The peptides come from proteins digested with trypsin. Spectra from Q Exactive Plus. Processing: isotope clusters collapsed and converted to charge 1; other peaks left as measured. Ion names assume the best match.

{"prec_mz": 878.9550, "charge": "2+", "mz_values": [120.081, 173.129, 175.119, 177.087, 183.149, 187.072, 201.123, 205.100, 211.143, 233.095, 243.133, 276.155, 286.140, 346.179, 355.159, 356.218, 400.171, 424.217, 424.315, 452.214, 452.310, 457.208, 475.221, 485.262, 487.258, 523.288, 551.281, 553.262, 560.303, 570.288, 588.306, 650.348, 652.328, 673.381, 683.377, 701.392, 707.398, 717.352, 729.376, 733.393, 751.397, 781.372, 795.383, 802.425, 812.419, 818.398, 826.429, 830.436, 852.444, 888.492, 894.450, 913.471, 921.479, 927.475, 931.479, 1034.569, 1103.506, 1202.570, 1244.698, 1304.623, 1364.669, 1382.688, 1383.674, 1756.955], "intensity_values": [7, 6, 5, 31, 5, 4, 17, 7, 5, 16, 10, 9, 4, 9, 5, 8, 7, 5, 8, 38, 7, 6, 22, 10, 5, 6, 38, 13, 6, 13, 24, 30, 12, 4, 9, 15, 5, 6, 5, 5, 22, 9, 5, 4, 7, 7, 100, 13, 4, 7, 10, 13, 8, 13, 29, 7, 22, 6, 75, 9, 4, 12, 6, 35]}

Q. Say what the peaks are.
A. 173.129 -> int VT-CO, 177.087 -> y2, 187.072 -> int GE, 201.123 -> int VT, 205.100 -> a2, 233.095 -> b2, 243.133 -> int LE, 276.155 -> y3, 286.140 -> int GEV, 346.179 -> b3, 355.159 -> int PAGE, 356.218 -> int LEL, 452.214 -> int PPAGE, 457.208 -> b4-H2O, 475.221 -> b4, 485.262 -> int ELLE, 487.258 -> int MLEL, 551.281 -> int PPAGEV, 588.306 -> b5, 683.377 -> b6-H2O, 701.392 -> b6, 729.376 -> y8, 812.419 -> b7-H2O, 826.429 -> y9, 830.436 -> b7, 913.471 -> b8-H2O, 927.475 -> y10, 931.479 -> b8, 1364.669 -> b13-H2O, 1382.688 -> b13

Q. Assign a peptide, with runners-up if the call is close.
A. TMLELLETPPAGEVVTG
Match probability: 99%
Other candidates: none

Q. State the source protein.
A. Putative cation/proton antiporter YbaL (ybaL, P39830), residues 542 to 558.

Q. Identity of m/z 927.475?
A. The signal at m/z 927.475 is annotated y10: the last 10 residues (TPPAGEVVTG), charge 1+.

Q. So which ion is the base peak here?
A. The peak at m/z 826.429 belongs to y9, i.e. the last 9 residues (PPAGEVVTG), charge 1+.